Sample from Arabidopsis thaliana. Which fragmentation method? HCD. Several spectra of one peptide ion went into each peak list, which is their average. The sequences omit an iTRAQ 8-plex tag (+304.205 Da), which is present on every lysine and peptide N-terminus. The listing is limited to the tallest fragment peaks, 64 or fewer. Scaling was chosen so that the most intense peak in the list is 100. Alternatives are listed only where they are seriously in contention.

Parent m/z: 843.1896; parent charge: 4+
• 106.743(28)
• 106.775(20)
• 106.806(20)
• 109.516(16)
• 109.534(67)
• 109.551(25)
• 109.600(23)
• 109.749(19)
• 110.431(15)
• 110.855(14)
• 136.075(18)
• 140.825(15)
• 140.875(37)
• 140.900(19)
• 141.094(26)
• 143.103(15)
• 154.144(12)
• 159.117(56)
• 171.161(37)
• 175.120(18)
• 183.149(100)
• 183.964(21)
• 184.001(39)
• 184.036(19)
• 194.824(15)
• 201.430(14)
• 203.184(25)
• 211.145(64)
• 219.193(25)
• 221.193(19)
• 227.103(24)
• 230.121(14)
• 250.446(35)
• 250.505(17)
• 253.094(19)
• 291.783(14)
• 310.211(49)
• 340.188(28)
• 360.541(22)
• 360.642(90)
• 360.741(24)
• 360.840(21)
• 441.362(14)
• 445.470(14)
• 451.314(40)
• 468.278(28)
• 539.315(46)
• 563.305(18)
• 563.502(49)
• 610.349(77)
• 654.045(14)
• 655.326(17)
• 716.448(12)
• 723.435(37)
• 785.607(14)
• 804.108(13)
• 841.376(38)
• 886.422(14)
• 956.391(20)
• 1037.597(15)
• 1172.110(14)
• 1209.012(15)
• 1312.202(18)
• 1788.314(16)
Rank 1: YAAISQ[Deamidated]DSGLVPIVEPEILLDGEHDIDR
How sure: high
Competing matches: none
PTMs: deamidation on Q6; Calculated mass: 3368.7294 Da; Bond coverage: 8 of 27; From protein: Fructose-bisphosphate aldolase 2, chloroplastic (FBA2, Q944G9); Protein positions: 211-238; Taxon: Arabidopsis thaliana
What each peak is: imm(Y) 136.075, y1 175.120, b1 468.278, b2 539.315, b3 610.349, y5 655.326, b4 723.435, y7 841.376, y8 956.391